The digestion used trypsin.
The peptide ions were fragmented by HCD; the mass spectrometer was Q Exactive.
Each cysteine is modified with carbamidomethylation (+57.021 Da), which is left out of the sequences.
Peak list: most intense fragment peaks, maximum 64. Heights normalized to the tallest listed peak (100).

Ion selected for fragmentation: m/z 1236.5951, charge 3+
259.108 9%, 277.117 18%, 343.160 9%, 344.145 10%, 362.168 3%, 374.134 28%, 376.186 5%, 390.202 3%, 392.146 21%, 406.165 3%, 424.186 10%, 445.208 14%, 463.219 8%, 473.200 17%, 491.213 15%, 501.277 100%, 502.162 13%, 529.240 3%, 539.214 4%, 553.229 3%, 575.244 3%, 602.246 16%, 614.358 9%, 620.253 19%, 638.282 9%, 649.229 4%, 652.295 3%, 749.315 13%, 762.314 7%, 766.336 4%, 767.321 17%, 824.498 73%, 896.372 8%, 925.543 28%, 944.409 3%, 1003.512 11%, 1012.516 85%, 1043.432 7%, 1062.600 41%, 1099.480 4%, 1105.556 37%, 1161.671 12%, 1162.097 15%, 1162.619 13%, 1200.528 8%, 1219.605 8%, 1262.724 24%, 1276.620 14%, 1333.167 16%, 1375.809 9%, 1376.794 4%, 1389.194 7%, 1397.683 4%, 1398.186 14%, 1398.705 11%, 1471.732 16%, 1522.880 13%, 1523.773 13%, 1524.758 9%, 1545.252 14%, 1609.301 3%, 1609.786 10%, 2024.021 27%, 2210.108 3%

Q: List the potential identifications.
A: EFDVEFFELNDLWPECDFITVHTPLIPQTR
Estimated probability: 99%

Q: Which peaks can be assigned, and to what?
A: 501.28 -> y4, 614.36 -> y5, 824.50 -> y7, 925.54 -> y8, 1062.60 -> y9, 1161.67 -> y10, 1262.72 -> y11, 1375.81 -> y12, 1522.88 -> y13, 2024.02 -> y17, 1012.52 -> y17(2+), 2210.11 -> y18, 1105.56 -> y18(2+), 1162.10 -> y19(2+), 1219.61 -> y20(2+), 1276.62 -> y21(2+), 1333.17 -> y22(2+), 1397.68 -> y23(2+), 1609.30 -> y26(2+), 277.12 -> b2, 392.15 -> b3, 491.21 -> b4, 620.25 -> b5, 767.32 -> b6, 1043.43 -> b8, 1003.51 -> y17-18(2+), 1389.19 -> y23-17(2+), 259.11 -> b2-18, 374.13 -> b3-18, 473.20 -> b4-18, 602.25 -> b5-18, 749.32 -> b6-18, 896.37 -> b7-18, 463.22 -> a4, 343.16 -> int LND, 344.15 -> int DVE, 362.17 -> int FDV, 376.19 -> int VEF, 390.20 -> int FEL, 424.19 -> int EFF, 502.16 -> int PECD, 529.24 -> int NDLW, 553.23 -> int EFFE, 649.23 -> int PECDF, 762.31 -> int PECDFI, 1398.19 -> y23(2+) iso1